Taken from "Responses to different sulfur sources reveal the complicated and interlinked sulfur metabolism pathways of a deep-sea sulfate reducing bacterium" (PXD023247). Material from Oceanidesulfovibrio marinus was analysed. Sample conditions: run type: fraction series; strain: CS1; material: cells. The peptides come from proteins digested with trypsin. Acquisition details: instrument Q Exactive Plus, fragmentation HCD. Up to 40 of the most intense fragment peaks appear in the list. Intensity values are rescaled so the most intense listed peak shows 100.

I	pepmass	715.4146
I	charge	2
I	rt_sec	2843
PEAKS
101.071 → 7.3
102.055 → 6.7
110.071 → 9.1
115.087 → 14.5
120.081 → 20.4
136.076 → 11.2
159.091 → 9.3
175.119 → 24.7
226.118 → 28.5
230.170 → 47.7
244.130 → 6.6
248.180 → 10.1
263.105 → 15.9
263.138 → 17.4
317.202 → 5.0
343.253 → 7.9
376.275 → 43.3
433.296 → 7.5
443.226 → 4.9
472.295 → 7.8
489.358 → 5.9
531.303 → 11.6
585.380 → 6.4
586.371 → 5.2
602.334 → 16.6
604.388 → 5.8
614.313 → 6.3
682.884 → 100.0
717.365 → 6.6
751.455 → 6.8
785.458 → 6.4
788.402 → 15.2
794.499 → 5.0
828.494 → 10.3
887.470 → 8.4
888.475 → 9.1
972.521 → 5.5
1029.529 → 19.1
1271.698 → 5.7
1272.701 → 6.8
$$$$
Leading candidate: (+229.16)-SAVDIEQLLGR, probability 90%
Modifications: a TMT 6/10/11-plex tag on the N-terminus
Elemental formula: C59[13C]4H109N16[15N]O20
Precursor mass error: +0.5 ppm
Taxon: Oceanidesulfovibrio marinus
Order not fixed by the main ion series: A2-D4, I5-E6, L8-G10
Assignments: 101.071 immonium Q, 102.055 immonium E, 175.119 y1, 230.170 tag ion, 317.202 b1, 586.371 y5, 602.334 b4, 828.494 y7, 972.521 b7